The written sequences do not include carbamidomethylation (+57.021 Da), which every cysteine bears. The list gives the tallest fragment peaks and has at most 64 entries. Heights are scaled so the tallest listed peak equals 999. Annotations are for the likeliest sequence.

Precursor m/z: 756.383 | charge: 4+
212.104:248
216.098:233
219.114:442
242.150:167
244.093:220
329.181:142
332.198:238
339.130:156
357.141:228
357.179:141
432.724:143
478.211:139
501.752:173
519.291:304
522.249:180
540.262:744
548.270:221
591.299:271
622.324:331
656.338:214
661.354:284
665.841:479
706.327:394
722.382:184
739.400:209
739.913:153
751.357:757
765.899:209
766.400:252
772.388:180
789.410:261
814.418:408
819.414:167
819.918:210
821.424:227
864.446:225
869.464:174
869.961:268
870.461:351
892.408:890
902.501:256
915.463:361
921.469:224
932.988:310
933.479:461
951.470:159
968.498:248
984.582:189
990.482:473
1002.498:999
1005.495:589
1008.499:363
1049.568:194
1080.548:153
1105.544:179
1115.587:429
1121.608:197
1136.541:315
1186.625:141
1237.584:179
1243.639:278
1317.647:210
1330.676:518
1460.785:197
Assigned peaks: 519.291 [y5] | 814.418 [y8 +GTH] | 915.463 [y9 +T] | 1002.498 [y10 +S] | 501.752 [y10^2+] | 1115.587 [y11 +I] | 1186.625 [y12 +A] | 1243.639 [y13 +G] | 622.324 [y13^2+] | 1330.676 [y14 +S] | 665.841 [y14^2+] | 722.382 [y15^2+ +I] | 765.899 [y16^2+ +S] | 951.470 [y19^2+ +NEQ] | 540.262 [b5] | 751.357 [b7 +PN] | 864.446 [b8 +L] | 432.724 [b8^2+] | 921.469 [b9 +G] | 1008.499 [b10 +S] | 522.249 [b5-H2O] | 990.482 [b10-H2O] | 212.104 [PN internal] | 216.098 [QS internal] | 242.150 [GAI internal] | 244.093 [NE internal] | 329.181 [QSI internal] | 357.179 [INE internal] | 766.400 [y16^2+ 13C]
Peptide matches:
  HGLTMPNLGSINEQSISGAISTGTHGSSLR (very high)
Chemical formula: C125H208N40O45S
Calculated mass: 3021.4938 Da
Bonds covered: 16 of 29
Protein: D-arabinono-1,4-lactone oxidase (FUG_LOCUS55292, A0A2H3FKY1)
Taxon: Gibberella zeae
Measured neutral mass: 3021.503 Da
Stretches of unproven order: H1-M5, P6-N7, N12-Q14, G23-H25, G26-R30

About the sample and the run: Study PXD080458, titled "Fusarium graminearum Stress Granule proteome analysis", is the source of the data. Taxonomy: Fusarium graminearum. Cleavage enzyme: trypsin. The mass spectrometer used for acquisition was Q Exactive.